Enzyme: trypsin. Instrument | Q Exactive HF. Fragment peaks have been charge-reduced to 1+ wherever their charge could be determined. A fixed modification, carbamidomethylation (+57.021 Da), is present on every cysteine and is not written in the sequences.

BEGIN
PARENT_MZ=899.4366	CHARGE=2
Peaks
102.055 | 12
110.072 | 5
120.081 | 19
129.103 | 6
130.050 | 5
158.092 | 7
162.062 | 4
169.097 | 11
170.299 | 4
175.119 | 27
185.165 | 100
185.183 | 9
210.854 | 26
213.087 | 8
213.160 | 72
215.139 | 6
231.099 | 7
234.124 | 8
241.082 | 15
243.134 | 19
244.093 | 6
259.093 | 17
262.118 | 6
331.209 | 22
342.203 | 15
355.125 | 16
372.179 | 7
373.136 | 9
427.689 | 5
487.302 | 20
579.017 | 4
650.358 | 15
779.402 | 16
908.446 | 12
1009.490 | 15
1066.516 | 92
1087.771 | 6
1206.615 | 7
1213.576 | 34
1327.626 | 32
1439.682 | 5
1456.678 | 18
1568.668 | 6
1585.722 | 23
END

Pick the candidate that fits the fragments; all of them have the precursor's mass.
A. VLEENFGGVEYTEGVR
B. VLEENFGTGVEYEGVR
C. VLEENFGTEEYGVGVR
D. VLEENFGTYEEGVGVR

(C)

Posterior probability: 99%
Peaks accounted for:
102.055: imm. E
120.081: imm. F
158.092: y1-NH3
175.119: y1
185.165: a2
213.087: int. TE-H2O
213.160: b2
215.139: int. LE-CO
231.099: int. TE
234.124: int. NF-CO
241.082: int. EE-H2O
243.134: int. LE
244.093: int. EN
259.093: int. EE
262.118: int. NF
331.209: y3
342.203: b3
355.125: int. EEN-H2O
372.179: int. LEE
373.136: int. EEN
487.302: y5
650.358: y6
779.402: y7
908.446: y8
1009.490: y9
1066.516: y10
1213.576: y11
1327.626: y12
1456.678: y13
1568.668: y14-NH3
1585.722: y14